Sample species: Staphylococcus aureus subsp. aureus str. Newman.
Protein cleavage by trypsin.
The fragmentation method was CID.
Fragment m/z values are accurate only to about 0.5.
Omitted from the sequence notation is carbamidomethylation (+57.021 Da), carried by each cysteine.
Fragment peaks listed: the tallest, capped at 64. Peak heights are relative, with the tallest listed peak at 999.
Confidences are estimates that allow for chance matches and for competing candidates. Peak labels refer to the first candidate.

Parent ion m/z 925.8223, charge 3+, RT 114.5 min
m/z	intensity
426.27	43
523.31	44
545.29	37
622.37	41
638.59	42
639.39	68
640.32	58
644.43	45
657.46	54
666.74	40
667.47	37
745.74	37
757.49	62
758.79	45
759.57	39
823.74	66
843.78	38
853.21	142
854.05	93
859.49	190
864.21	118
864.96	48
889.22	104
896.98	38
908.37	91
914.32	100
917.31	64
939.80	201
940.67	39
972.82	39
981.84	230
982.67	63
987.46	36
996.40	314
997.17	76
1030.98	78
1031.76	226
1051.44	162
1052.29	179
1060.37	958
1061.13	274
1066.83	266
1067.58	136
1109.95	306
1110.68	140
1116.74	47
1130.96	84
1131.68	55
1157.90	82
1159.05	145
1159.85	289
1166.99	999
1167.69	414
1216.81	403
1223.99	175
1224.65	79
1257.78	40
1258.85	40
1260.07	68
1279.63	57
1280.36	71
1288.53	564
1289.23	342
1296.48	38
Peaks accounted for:
y18++	889.22
y19++ +T	939.80
y20++ +L	996.40
y21++ +Q	1060.37
y22++ +V	1109.95
y23++ +N	1166.99
y26++ +GSV	1288.53
y26+++	859.49
b7	657.46
y6-NH3	622.37
y23-H2O++	1157.90
b5-H2O	426.27
Assignment: SLGSVNVQLTMEALGGGGHLTNAATQLK[+8.0142], 90%
Elemental formula: C111[13C]6H199N33[15N]2O40S; Calculated monoisotopic mass: 2774.4476 Da; Share of listed intensity explained: 41%; Bonds covered: 7 of 27; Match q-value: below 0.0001; From protein: Cyclic-di-AMP phosphodiesterase (NWMN_0013, A0A0H3K601)